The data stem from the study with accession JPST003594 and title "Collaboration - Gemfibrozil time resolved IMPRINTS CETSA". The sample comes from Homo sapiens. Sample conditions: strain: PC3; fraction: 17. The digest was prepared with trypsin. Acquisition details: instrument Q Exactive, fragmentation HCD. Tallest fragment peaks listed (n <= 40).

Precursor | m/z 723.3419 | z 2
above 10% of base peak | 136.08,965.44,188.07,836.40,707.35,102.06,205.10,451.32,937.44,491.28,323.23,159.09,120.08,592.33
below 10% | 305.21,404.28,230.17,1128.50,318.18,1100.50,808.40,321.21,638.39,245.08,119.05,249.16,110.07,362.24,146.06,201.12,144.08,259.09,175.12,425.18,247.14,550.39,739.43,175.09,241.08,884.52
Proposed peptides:
  [TMTpro]-GETDEEYLW - 99%
Modified residues: a TMTpro tag on the N-terminus | Intensity explained: 70% | Cleavages seen: 8 of 8 | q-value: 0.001 | Protein match: Adenosylhomocysteinase (AHCY, P23526) | Organism: Homo sapiens | Order taken from the database: none
Identified fragments: 102.06: immonium E, 136.08: immonium Y, 159.09: immonium W, 205.10: y1, 241.08: EE-H2O internal, 245.08: DE internal, 259.09: EE internal, 305.21: whole tag, 318.18: y2, 362.24: b1, 491.28: b2, 592.33: b3, 707.35: b4, 808.40: a5, 836.40: b5, 937.44: a6, 965.44: b6, 1100.50: a7, 1128.50: b7